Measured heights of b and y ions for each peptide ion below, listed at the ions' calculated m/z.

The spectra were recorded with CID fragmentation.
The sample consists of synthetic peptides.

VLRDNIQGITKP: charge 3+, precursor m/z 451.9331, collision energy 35
173.110	122 <y3^2+>
185.134	54 <b3^2+>
213.160	46 <b2>
229.652	70 <y4^2+>
244.166	101 <y2>
258.163	19 <y5^2+>
299.669	66 <b5^2+>
322.192	287 <y6^2+>
345.213	170 <y3>
356.211	322 <b6^2+>
369.261	129 <b3>
378.734	65 <y7^2+>
420.240	1000 <b7^2+>
458.297	30 <y4>
484.288	15 <b4>
505.293	226 <b9^2+>
515.319	979 <y5>
555.817	98 <b10^2+>
571.320	224 <y10^2+>
598.331	142 <b5>
619.864	698 <b11^2+>
643.377	272 <y6>
711.415	316 <b6>
756.461	26 <y7>
839.473	30 <b7>
870.504	6 <y8>
896.495	25 <b8>
1009.579	67 <b9>
1110.627	41 <b10>

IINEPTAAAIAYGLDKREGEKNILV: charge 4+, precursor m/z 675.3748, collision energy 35
227.175	147 <b2>
231.170	4 <y2>
341.218	58 <b3>
344.254	1 <y3>
353.205	1 <y9^3+>
358.221	4 <y6^2+>
395.903	8 <y10^3+>
451.253	1 <y8^2+>
458.297	1 <y4>
470.261	103 <b4>
529.304	3 <y9^2+>
567.314	9 <b5>
568.981	11 <y15^3+>
586.392	8 <y5>
593.351	250 <y10^2+>
600.000	4 <b17^3+>
606.676	14 <y16^3+>
630.355	7 <y17^3+>
643.014	26 <b18^3+>
650.865	4 <y11^2+>
654.034	15 <y18^3+>
668.361	1 <b6>
677.713	2 <y19^3+>
705.036	64 <b20^3+>
707.407	6 <y12^2+>
711.395	33 <y20^3+>
715.435	1 <y6>
735.917	20 <y13^2+>
747.734	5 <b21^3+>
772.456	4 <y7>
785.748	31 <b22^3+>
786.760	318 <y22^3+>
810.436	13 <b8>
817.449	62 <y14^2+>
821.446	6 <b16^2+>
852.968	57 <y15^2+>
861.138	15 <b24^3+>
881.473	24 <b9>
899.497	4 <b17^2+>
901.499	6 <y8>
909.510	39 <y16^2+>
945.028	43 <y17^2+>
980.547	55 <y18^2+>
992.529	1 <b19^2+>
994.557	9 <b10>
1016.065	35 <y19^2+>
1057.050	62 <b20^2+>
1057.600	27 <y9>
1065.594	11 <b11>
1066.589	34 <y20^2+>
1115.115	1000 <y21^2+>
1121.097	3 <b21^2+>
1178.119	6 <b22^2+>
1179.637	24 <y22^2+>
1185.695	16 <y10>
1228.657	3 <b12>
1236.658	3 <y23^2+>
1285.679	1 <b13>
1291.203	1 <b24^2+>
1398.763	1 <b14>
1513.790	1 <b15>

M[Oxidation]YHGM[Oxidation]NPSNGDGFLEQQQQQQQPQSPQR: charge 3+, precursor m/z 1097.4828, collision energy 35
383.636	11 <b6^2+>
400.230	74 <y3>
420.720	5 <y7^2+>
448.165	30 <b3>
487.262	96 <y4>
505.186	14 <b4>
561.211	4 <b10^2+>
615.321	27 <y5>
652.222	27 <b5>
676.837	22 <y11^2+>
712.374	1000 <y6>
740.866	30 <y12^2+>
766.265	81 <b6>
777.311	23 <b14^2+>
840.432	176 <y7>
841.832	69 <b15^2+>
863.317	31 <b7>
869.417	120 <y14^2+>
905.862	37 <b16^2+>
950.349	57 <b8>
968.491	59 <y8>
969.891	231 <b17^2+>
999.493	45 <y16^2+>
1028.004	38 <y17^2+>
1033.920	227 <b18^2+>
1064.392	123 <b9>
1085.517	91 <y18^2+>
1121.414	36 <b10>
1161.979	85 <b20^2+>
1171.049	37 <y20^2+>
1214.565	19 <y21^2+>
1224.608	116 <y10>
1226.008	167 <b21^2+>
1236.441	77 <b11>
1290.037	818 <b22^2+>
1293.462	23 <b12>
1320.113	16 <y23^2+>
1352.667	40 <y11>
1393.631	40 <y24^2+>
1402.593	129 <b24^2+>
1440.531	25 <b13>
1480.725	13 <y12>
1490.671	4 <y26^2+>
1494.635	11 <b26^2+>
1553.615	63 <b14>
1608.784	12 <y13>
1682.657	20 <b15>
1737.826	16 <y14>
1810.716	23 <b16>
1938.775	9 <b17>

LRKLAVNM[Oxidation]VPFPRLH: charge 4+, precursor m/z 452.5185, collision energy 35
135.084	1 <y2^2+>
156.077	103 <y1>
171.129	6 <b4^3+>
174.776	5 <y4^3+>
194.808	5 <b5^3+>
213.135	10 <y3^2+>
223.799	1 <y5^3+>
227.831	3 <b6^3+>
256.150	16 <y6^3+>
256.189	16 <b4^2+>
261.661	113 <y4^2+>
269.161	20 <y2>
270.192	29 <b2>
289.173	9 <y7^3+>
291.708	13 <b5^2+>
314.857	133 <b8^3+>
335.195	17 <y5^2+>
341.242	94 <b6^2+>
347.879	53 <b9^3+>
376.199	65 <y9^3+>
380.230	56 <b10^3+>
383.722	144 <y6^2+>
398.264	104 <b7^2+>
398.287	104 <b3>
409.222	101 <y10^3+>
425.262	156 <y3>
429.253	15 <b11^3+>
433.256	138 <y7^2+>
461.604	23 <b12^3+>
470.596	15 <y12^3+>
471.781	252 <b8^2+>
511.371	34 <b4>
513.638	188 <b13^3+>
521.315	518 <b9^2+>
522.315	1000 <y4>
551.332	267 <b14^3+>
563.795	119 <y9^2+>
569.842	93 <b10^2+>
582.409	47 <b5>
613.329	68 <y10^2+>
643.376	66 <b11^2+>
648.848	23 <y11^2+>
669.383	38 <y5>
681.477	26 <b6>
705.390	15 <y12^2+>
766.436	189 <y6>
769.437	7 <y13^2+>
769.953	8 <b13^2+>
795.520	3 <b7>
826.495	4 <b14^2+>
847.488	1 <y14^2+>
865.504	7 <y7>
1041.624	3 <b9>

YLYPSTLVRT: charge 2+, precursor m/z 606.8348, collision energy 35
276.167	40 <y2>
277.155	350 <b2>
295.187	2 <y5^2+>
338.703	2 <y6^2+>
375.235	26 <y3>
387.229	57 <y7^2+>
440.218	277 <b3>
468.761	693 <y8^2+>
488.319	46 <y4>
525.303	26 <y9^2+>
537.271	36 <b4>
547.306	221 <b9^2+>
589.367	178 <y5>
624.303	9 <b5>
676.399	44 <y6>
725.350	13 <b6>
773.452	1000 <y7>
838.435	13 <b7>
936.515	402 <y8>
937.503	151 <b8>
1049.599	9 <y9>
1093.604	9 <b9>